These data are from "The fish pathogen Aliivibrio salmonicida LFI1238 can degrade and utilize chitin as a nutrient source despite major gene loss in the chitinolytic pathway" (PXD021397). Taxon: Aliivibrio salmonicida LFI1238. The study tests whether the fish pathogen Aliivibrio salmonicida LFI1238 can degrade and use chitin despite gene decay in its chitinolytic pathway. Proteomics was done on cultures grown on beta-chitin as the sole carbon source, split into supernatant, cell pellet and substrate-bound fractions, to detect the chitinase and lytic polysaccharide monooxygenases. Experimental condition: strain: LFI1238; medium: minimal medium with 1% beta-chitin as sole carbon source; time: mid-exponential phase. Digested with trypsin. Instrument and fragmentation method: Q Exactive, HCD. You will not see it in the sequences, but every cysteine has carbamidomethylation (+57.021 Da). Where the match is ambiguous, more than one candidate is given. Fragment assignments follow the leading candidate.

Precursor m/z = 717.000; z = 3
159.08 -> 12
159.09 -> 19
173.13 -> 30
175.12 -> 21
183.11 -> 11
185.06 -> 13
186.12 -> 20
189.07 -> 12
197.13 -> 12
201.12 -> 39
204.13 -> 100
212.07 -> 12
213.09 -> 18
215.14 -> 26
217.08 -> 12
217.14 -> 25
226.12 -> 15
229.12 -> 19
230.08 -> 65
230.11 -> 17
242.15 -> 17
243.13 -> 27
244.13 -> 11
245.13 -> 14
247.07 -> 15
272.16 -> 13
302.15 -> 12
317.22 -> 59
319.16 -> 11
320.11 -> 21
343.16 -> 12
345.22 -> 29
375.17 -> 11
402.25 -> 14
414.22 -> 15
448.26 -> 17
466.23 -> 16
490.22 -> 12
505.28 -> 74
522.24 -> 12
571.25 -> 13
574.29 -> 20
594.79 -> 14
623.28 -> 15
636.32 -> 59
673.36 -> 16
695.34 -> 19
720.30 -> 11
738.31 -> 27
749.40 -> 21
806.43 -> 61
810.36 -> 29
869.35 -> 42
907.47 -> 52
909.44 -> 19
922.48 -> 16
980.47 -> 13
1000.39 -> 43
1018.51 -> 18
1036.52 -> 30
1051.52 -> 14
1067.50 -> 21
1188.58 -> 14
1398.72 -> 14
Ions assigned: 204.13 [y2]; 317.22 [y3]; 448.26 [y4]; 505.28 [y5]; 636.32 [y6]; 749.40 [y7]; 806.43 [y8]; 907.47 [y9]; 1036.52 [y10]; 247.07 [b2]; 375.17 [b3]; 522.24 [b4]; 623.28 [b5]; 738.31 [b6]; 869.35 [b7]; 1000.39 [b8]; 186.12 [y2-H2O]; 1018.51 [y10-H2O]; 720.30 [b6-H2O]; 159.08 [TG internal]; 189.07 [MG internal]; 215.14 [LE-CO internal]; 217.08 [TD internal]; 217.14 [ML-CO internal]; 243.13 [LE internal]; 244.13 [DK internal]; 245.13 [ML internal]; 272.16 [TGL internal]; 302.15 [GLM internal]; 320.11 [MGM internal]
Assignment: MDKFTDMMLETGLMGMIGK
Probability correct: 0.99
Theoretical neutral mass: 2147.9797 Da
Matched intensity: 58%
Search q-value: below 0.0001
From protein: Fumarate hydratase class I (VSAL_I1347, B6EKE8)
Taxon: Aliivibrio salmonicida
Measured neutral mass: 2147.978 Da
Order taken from the database: M1-D2, G18-K19
Another precursor seems to contribute: SLLQVTDLTLSAVDTQFDGK [z=3] - 201.12 [b2]; 319.16 [y3]; 466.23 [y4]; 695.34 [y6]; 810.36 [y7]; 909.44 [y8]; 980.47 [y9]; 1067.50 [y10]